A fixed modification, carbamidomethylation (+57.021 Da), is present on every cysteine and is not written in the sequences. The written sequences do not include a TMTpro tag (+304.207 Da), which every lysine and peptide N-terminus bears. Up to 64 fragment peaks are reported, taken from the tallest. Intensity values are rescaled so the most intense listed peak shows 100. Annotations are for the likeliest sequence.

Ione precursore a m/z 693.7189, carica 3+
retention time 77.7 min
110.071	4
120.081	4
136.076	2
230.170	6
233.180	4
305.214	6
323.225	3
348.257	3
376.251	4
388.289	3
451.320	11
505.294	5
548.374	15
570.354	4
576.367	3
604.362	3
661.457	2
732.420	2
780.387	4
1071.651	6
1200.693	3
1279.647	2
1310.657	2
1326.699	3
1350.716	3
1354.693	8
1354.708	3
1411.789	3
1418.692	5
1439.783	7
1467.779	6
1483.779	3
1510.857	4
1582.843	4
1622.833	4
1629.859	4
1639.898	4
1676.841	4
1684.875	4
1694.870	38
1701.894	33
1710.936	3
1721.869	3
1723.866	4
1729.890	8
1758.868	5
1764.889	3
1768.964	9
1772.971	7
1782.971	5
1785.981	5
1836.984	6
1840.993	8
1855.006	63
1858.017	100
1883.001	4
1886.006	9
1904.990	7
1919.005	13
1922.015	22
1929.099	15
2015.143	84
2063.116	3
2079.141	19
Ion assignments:
y1	451.32
y2	548.37
y3	661.46
y7	1200.69
b1	376.25
b2	505.29
b3	604.36
b4	732.42
b9	1418.69
y9-CH4SO	1411.79
y10-CH4SO	1510.86
y11-CH4SO	1639.90
b9-CH4SO	1354.69
b10-CH4SO	1467.78
a1	348.26
a3	576.37
precursor	2079.14
immonium F	120.08
intact tag	305.21
Peptide: AEVQM(+15.99)EFIQLPK + a sodium ion in place of a proton (+21.982 Da) (site open) (0.40)

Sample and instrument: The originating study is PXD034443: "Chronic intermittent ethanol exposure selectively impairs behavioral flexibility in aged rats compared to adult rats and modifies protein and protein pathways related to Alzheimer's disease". The analysed material came from Rattus norvegicus. Recorded for this sample: material: hippocampus; time: aged (70 weeks old at start); tmt mix: ethanol gavage and water gavage rats; fraction: 2. The enzyme used for digestion was trypsin. What were the spectra measured on? Q Exactive HF.